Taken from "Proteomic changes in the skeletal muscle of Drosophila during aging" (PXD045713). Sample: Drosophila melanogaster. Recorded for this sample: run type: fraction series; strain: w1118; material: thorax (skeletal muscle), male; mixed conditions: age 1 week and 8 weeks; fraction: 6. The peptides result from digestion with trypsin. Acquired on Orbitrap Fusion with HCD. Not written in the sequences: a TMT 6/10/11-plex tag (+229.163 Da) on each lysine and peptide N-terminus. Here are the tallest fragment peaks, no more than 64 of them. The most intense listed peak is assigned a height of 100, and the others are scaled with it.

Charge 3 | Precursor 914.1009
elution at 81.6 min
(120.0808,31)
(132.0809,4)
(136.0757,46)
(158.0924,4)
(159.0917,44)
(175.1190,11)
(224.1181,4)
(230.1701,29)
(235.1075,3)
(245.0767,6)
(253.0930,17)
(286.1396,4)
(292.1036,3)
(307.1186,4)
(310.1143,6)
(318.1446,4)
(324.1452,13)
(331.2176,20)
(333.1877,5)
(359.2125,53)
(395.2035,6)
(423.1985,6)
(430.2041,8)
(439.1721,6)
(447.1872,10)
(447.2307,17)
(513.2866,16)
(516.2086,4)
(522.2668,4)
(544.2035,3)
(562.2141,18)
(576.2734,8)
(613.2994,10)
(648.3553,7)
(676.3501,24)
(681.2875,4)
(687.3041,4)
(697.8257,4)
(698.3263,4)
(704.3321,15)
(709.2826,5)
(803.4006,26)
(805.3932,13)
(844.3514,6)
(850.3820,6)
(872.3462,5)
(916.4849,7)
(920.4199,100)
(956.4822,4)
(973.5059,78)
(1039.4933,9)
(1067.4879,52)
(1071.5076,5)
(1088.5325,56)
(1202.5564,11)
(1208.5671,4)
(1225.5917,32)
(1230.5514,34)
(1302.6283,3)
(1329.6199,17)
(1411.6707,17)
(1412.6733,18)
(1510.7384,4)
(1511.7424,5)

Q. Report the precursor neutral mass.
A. Multiplying (m/z − 1.00728) by 3 gives a neutral mass of 2739.281 Da.

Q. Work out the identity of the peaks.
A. 175.1190 is y1 +R | 333.1877 is y3 +GT | 447.2307 is y4 +N | 224.1181 is y4++ | 576.2734 is y5 +E | 704.3321 is y6 +Q | 803.4006 is y7 +V | 916.4849 is y8 +I | 973.5059 is y9 +G | 1088.5325 is y10 +D | 1225.5917 is y11 +H | 613.2994 is y11++ | 1411.6707 is y12 +W | 1510.7384 is y13 +V | 359.2125 is b1 +E | 513.2866 is b3 +PG | 676.3501 is b4 +Y | 805.3932 is b5 +E | 920.4199 is b6 +D | 1067.4879 is b7 +F | 1230.5514 is b8 +Y | 1329.6199 is b9 +V | 158.0924 is y1-NH3 | 430.2041 is y4-NH3 | 687.3041 is y6-NH3 | 956.4822 is y9-NH3 | 1071.5076 is y10-NH3 | 1208.5671 is y11-NH3 | 697.8257 is y12-NH3++ | 331.2176 is a1 | 648.3553 is a4 | 1039.4933 is a7 | 1202.5564 is a8 | 245.0767 is internal-ED | 253.0930 is internal-HD | 286.1396 is internal-DGI | 310.1143 is internal-HDG | 318.1446 is internal-PGY | 324.1452 is internal-WH | 423.1985 is internal-HDGI | 439.1721 is internal-WHD | 447.1872 is internal-PGYE | 562.2141 is internal-PGYED | 709.2826 is internal-PGYEDF | 120.0808 is Imm-F | 136.0757 is Imm-Y | 159.0917 is Imm-W | 230.1701 is whole tag | 698.3263 is y12-NH3++ iso1 | 1412.6733 is y12 iso1 | 1511.7424 is y13 iso1

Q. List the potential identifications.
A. EPGYEDFYVWHDGIVQENGTR
Confidence in the match: very high

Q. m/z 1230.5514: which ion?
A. m/z 1230.5514 is b8: the first 8 residues (EPGYEDFY), charge 1+.

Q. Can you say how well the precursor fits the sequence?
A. Calculation gives m/z 914.0995, hence an error of +1.5 ppm.

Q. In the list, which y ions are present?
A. y1, y3, y4, y5, y6, y7, y8, y9, y10, y11, y12 and y13.